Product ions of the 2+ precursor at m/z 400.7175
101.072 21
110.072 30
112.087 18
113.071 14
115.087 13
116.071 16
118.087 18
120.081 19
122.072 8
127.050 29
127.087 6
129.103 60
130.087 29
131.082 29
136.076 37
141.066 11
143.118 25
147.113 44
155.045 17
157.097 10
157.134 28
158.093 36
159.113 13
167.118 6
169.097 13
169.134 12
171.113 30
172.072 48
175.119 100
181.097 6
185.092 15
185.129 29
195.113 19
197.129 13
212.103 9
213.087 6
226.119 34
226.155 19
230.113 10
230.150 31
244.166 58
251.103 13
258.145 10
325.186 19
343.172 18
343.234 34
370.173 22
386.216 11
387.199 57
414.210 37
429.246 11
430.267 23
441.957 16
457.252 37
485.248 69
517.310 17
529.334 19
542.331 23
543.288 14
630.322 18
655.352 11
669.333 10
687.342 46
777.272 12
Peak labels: {"y1": 175.119, "y3": 387.199, "y5": 543.288, "y6": 630.322, "y7": 687.342, "b2": 171.113, "b3": 258.145, "y1-NH3": 158.093, "y3-NH3": 370.173, "y7-H2O": 669.333, "a2": 143.118, "a3": 230.150, "imm(R-NH3)": 112.087}
Likeliest peptide: LGSGVPN(deam)R [confident]
Modified residues: deamidation on N7
Molecular formula: C33H57N11O12
Error: +2.0 ppm
Measured neutral mass: 799.420 Da

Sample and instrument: Sample origin: Rattus norvegicus. Experimental condition: method: nanoLC-MS/MS, data-dependent acquisition, label-free. Digest: trypsin.